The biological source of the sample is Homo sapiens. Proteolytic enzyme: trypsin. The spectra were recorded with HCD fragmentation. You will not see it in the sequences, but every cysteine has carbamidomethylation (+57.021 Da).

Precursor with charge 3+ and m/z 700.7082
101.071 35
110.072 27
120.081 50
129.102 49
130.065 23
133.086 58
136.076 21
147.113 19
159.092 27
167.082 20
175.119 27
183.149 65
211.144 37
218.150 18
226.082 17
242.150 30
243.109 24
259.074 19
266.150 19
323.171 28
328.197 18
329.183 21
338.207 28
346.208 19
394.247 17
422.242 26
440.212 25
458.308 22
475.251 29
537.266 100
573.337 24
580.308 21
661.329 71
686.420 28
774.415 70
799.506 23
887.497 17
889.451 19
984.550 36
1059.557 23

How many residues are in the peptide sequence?
19 amino acid residues.

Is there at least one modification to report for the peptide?
Yes, record cyclisation to pyroglutamate on the N-terminus.

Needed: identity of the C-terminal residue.
That is lysine (K).

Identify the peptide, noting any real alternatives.
[Gln->pyro-Glu]-QLLQNPPAGVDPIIWEQAK (0.99)

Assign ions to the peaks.
537.266: int. PPAGVD, 661.329: y(5), 774.415: b(7), 129.102: y(1)-18, 984.550: y(8), 101.071: imm(Q), 475.251: y(4), 323.171: int. PPAG, 338.207: b(3), 159.092: imm(W), 422.242: int. PPAGV, 440.212: int. PAGVD, 580.308: b(5), 329.183: y(3)-17, 147.113: y(1), 346.208: y(3), 266.150: int. PPA, 218.150: y(2), 328.197: y(3)-18, 887.497: y(7)

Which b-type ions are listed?
b3, b5 and b7.